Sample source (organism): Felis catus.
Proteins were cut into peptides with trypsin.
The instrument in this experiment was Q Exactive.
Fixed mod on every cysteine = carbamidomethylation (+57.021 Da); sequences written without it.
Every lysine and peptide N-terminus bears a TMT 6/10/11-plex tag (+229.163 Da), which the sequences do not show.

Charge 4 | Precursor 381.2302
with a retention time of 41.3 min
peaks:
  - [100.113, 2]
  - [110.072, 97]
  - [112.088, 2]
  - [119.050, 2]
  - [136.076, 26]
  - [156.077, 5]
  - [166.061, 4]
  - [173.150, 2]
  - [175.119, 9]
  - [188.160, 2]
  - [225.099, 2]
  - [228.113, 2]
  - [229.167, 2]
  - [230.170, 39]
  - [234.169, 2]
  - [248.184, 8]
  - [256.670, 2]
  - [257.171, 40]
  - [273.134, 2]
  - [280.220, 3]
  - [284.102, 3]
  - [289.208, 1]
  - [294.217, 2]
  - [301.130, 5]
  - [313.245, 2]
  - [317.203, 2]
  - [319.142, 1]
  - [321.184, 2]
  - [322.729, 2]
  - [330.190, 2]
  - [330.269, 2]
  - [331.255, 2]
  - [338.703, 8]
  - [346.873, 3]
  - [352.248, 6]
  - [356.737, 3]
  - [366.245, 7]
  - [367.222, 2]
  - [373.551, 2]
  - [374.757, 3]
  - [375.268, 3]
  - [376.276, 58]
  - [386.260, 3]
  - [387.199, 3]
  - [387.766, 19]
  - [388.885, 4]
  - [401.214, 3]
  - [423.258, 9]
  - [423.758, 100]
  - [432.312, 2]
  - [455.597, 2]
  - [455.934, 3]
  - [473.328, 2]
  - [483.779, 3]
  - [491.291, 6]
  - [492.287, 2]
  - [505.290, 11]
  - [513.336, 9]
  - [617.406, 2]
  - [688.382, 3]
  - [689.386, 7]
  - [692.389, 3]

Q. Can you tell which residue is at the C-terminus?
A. K (lysine).

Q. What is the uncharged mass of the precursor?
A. The value is 1520.892 Da, the product of (m/z − 1.00728) and 4.

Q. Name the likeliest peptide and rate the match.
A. {"KGSDYHK": "firm"}

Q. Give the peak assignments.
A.
| m/z | ion |
|---|---|
| 423.758 | b4(2+) |
| 110.072 | imm(H) |
| 376.276 | y1 |
| 257.171 | y2(2+) |
| 230.170 | whole tag |
| 136.076 | imm(Y) |
| 505.290 | b5(2+) |
| 513.336 | y2 |
| 338.703 | y3(2+) |
| 366.245 | b3(2+) |
| 301.130 | int YH |
| 273.134 | int YH-CO |
| 294.217 | b1(2+) |
| 322.729 | b2(2+) |
| 330.190 | y3-NH3(2+) |

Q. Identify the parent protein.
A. Complement factor B (CFB, A0ABI7YSR0), residues 486 to 492.

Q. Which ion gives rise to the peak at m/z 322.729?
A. The peak at m/z 322.729 is the ion b2(2+), which here means the first 2 residues (KG), charge 2+.

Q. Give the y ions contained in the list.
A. y1, y2 and y3.

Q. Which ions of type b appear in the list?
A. b1, b2, b3, b4 and b5.